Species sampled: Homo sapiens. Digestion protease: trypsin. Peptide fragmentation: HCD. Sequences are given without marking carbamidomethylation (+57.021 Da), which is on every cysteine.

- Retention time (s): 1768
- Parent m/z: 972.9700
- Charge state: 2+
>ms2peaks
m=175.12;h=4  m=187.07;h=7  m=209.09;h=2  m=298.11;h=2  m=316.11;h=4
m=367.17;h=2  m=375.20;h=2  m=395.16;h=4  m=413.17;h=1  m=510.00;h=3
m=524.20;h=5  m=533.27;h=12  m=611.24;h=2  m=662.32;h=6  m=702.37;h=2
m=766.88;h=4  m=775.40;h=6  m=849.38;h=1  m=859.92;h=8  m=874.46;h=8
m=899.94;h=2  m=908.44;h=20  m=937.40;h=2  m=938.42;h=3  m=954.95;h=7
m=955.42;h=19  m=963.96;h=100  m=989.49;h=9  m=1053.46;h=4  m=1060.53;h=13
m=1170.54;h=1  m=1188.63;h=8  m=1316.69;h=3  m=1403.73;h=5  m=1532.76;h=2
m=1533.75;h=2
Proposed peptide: EPGEESQKADVLEGTAER - 99%
Chemical formula: C79H129N23O34
Theoretical neutral mass: 1943.9072 Da
Precursor error: +9.4 ppm
Species: Homo sapiens
Order taken from the database: G3-E4, G14-T15, A16-E17
Assignments: 175.12 (y1), 187.07 (int GE), 209.09 (b2-H2O), 298.11 (int GEE-H2O), 316.11 (int GEE), 375.20 (y3), 395.16 (b4-H2O), 413.17 (b4), 524.20 (b5-H2O), 533.27 (y5), 611.24 (b6-H2O), 662.32 (y6), 702.37 (y13++), 766.88 (y14++), 775.40 (y7), 859.92 (y16++), 874.46 (y8), 899.94 (y17-NH3++), 908.44 (y17++), 938.42 (b9-H2O), 963.96 (parent-H2O++), 989.49 (y9), 1053.46 (b10-H2O), 1060.53 (y10), 1170.54 (b11), 1188.63 (y11), 1316.69 (y12), 1403.73 (y13), 1532.76 (y14)